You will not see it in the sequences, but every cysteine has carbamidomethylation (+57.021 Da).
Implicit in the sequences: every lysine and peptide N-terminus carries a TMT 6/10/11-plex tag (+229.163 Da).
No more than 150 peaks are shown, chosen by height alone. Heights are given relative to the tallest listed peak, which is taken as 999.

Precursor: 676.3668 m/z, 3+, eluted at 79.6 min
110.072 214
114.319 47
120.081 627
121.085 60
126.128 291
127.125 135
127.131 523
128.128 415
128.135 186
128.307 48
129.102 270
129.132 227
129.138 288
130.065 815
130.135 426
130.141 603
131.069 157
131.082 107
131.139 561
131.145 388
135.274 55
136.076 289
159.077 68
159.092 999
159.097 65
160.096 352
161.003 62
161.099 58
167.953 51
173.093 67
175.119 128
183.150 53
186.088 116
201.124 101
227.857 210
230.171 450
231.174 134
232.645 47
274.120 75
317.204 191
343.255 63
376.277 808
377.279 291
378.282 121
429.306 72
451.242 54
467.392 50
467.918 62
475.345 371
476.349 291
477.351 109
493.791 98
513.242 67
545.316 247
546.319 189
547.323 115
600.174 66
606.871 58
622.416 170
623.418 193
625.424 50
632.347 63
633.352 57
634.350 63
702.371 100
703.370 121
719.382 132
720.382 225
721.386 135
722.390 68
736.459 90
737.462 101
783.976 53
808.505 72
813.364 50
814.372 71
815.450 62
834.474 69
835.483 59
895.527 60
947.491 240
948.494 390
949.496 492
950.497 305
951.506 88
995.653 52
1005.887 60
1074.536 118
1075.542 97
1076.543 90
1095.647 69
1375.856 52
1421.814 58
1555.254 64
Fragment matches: 376.28 (y1 +K); 475.35 (y2 +V); 622.42 (y3 +F); 736.46 (y4 +N); 317.20 (b1 +S); 545.32 (b3 +ID); 632.35 (b4 +S); 719.38 (b5 +S); 947.49 (b7 +LD); 131.08 (int. SA-CO); 159.08 (int. SA); 186.09 (int. AN); 201.12 (int. SL); 274.12 (int. WS); 120.08 (Imm-F); 159.09 (Imm-W); 230.17 (intact tag); 126.13 (reporter ion); 127.13 (reporter ion); 127.13 (reporter ion); 128.13 (reporter ion); 128.14 (reporter ion); 129.13 (reporter ion); 129.14 (reporter ion); 130.14 (reporter ion); 130.14 (reporter ion); 131.14 (reporter ion); 131.15 (reporter ion); 121.09 (Imm-F M+1); 231.17 (intact tag M+1); 377.28 (y1 M+1); 378.28 (y1 M+2)
Best match: SIDSSLDWSANFVK (0.99)
Modified residues: only the fixed ones | Elemental formula: C86[13C]8H145N19[15N]2O28 | Theoretical neutral mass: 2026.0777 Da | Error: +0.4 ppm

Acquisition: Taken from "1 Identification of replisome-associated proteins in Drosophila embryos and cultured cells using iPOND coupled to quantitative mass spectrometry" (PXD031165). The sample is from Drosophila melanogaster. The sample: extract: iPOND streptavidin pull-down of EdU-labelled nascent chromatin; multiplexed conditions: EdU pulse and thymidine chase replicates. Protease: trypsin. The method of fragmentation was HCD.